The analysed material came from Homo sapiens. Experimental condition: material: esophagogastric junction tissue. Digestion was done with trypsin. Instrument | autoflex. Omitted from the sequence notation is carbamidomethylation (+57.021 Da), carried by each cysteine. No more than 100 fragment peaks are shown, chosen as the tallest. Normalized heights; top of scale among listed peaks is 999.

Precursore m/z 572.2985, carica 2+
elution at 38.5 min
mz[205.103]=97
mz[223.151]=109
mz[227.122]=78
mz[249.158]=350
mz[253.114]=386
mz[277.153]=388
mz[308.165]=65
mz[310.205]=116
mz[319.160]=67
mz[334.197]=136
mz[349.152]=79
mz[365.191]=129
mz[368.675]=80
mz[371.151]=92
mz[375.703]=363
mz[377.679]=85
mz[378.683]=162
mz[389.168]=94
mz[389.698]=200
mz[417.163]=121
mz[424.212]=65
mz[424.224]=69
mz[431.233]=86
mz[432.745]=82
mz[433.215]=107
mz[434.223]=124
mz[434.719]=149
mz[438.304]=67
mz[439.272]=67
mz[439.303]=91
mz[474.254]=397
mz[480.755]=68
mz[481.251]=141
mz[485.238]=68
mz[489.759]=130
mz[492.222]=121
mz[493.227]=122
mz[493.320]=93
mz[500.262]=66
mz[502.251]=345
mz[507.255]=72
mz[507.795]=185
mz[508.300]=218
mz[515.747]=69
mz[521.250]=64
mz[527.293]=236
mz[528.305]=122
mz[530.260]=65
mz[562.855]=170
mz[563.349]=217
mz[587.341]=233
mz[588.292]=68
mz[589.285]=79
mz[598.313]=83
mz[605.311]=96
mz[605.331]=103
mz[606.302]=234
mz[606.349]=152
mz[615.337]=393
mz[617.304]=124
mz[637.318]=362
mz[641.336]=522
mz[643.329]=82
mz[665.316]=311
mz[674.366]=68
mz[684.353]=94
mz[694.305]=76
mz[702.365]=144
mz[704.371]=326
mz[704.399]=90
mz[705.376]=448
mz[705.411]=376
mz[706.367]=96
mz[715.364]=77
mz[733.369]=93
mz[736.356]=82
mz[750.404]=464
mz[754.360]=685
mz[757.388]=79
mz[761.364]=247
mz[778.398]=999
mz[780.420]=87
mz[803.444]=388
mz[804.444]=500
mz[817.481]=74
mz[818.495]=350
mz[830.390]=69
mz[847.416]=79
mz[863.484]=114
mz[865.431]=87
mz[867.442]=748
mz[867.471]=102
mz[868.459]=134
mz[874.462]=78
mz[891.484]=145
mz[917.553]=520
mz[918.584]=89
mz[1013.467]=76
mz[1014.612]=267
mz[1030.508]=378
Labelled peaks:
253.114	y2
617.304	y5
754.360	y6
377.679	y6 2+
867.442	y7
434.223	y7 2+
1030.508	y8
515.747	y8 2+
277.153	b2
527.293	b4
641.336	b5
778.398	b6
389.698	b6 2+
891.484	b7
489.759	b8 2+
485.238	y4-H2O
736.356	y6-H2O
368.675	y6-H2O 2+
1013.467	y8-NH3
761.364	b6-NH3
874.462	b7-NH3
480.755	b8-H2O 2+
481.251	b8-NH3 2+
249.158	a2
750.404	a6
863.484	a7
365.191	LHN internal
389.168	HNH internal
502.251	LHNH internal
Assignment: IYLHNHLSF
Certainty: 99%
Mods: none
Chemical formula: C55H78N14O13
Calculated monoisotopic mass: 1142.5873 Da
Precursor mass error: -4.2 ppm
Intensity explained: 41%
Cleavages seen: 8 of 8
From protein: Transmembrane 9 superfamily member 4 (TM9SF4, Q92544)
Residues: 177-185
Organism: Homo sapiens
Residues whose order the peaks leave open: none